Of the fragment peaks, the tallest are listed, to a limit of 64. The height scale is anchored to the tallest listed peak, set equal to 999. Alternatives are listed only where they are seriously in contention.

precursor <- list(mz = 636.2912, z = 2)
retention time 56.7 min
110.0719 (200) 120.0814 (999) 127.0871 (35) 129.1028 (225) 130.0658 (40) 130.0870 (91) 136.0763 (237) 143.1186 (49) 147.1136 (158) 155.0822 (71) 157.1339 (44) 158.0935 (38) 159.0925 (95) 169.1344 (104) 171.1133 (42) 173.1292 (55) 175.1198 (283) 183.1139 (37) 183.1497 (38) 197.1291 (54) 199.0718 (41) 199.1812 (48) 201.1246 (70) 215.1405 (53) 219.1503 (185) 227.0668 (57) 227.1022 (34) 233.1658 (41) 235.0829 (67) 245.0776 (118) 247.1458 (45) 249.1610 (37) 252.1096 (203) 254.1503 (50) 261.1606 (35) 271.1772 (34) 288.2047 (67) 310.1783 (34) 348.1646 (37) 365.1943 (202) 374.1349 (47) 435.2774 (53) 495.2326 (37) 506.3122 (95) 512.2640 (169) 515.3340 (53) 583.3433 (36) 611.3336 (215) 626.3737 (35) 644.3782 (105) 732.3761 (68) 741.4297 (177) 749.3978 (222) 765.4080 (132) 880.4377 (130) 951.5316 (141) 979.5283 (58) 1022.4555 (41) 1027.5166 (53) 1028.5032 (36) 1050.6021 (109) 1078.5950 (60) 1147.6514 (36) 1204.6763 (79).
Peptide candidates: {"EDFMNEAFLR": "confident"}
Modified residues: none
Elemental formula: C56H82N14O18S
Calculated mass: 1270.5652 Da
Error: +2.1 ppm
Explained intensity: 35%
Cleavages seen: 7 of 9
Explained peaks: 175.1198 = y1+, 288.2047 = y2+, 435.2774 = y3+, 506.3122 = y4+, 749.3978 = y6+, 880.4377 = y7+, 1027.5166 = y8+, 245.0776 = b2+, 158.0935 = y1-NH3+, 271.1772 = y2-NH3+, 732.3761 = y6-NH3+, 227.0668 = b2-H2O+, 374.1349 = b3-H2O+, 120.0814 = immonium F

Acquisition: Proteolysis was carried out with trypsin. Fragmentation was carried out by HCD.